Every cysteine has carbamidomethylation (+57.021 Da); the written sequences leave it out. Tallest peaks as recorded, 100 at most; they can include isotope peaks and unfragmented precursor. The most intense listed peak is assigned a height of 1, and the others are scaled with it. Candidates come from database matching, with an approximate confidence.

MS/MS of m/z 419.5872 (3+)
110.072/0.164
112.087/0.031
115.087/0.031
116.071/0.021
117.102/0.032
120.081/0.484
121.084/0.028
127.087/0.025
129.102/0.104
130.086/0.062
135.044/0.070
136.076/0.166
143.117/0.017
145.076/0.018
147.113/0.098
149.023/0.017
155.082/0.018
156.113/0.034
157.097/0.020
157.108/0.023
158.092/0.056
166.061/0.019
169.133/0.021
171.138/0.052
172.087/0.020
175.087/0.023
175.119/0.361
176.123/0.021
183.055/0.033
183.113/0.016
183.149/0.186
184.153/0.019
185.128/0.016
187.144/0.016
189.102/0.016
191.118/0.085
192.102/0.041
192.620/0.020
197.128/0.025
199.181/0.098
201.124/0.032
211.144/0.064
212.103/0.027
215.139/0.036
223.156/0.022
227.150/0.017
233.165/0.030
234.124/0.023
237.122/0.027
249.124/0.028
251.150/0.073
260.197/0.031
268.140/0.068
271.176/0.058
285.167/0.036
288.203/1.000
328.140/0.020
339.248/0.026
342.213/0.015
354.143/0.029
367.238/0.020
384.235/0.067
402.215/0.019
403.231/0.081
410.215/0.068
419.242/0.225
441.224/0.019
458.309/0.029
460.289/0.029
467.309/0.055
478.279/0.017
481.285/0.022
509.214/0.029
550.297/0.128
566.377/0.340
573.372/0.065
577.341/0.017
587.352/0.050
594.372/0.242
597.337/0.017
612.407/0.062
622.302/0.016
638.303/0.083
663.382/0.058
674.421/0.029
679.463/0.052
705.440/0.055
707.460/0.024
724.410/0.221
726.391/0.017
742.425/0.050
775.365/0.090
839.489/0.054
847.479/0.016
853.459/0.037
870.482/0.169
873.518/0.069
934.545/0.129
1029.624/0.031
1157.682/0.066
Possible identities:
* VQRPIIFDIR (99%)
Chemical formula: C58H97N17O14; Matched intensity: 50%; Bonds covered: 9 of 9; Observed mass: 1255.740 Da; Residues the ladder does not order: none
Fragment annotation:
175.12,y1
288.20,y2
403.23,y3
550.30,y4
663.38,y5
873.52,y7
1029.62,y8
1157.68,y9
384.24,b3
192.62,b3 2+
481.29,b4
594.37,b5
707.46,b6
157.11,y1-H2O
158.09,y1-NH3
271.18,y2-NH3
577.34,b5-NH3
566.38,a5
679.46,a6
183.15,int. PI-CO
211.14,int. PI
285.17,int. QR
112.09,imm R-NH3
120.08,imm F
121.08,imm F M+1
176.12,y1 M+1
184.15,int. PI-CO M+1

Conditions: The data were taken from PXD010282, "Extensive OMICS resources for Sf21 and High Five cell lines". Organisms in this study: Spodoptera frugiperda and Trichoplusia ni. Sample details: strain: Sf21; material: cells; extract: tryptic peptides, high pH reversed-phase prefractionated; method: MaxQuant Andromeda peak list, HCD FTMS. Digestion enzyme: trypsin. Where isotope peaks gave a fragment's charge, it was converted to its singly charged m/z.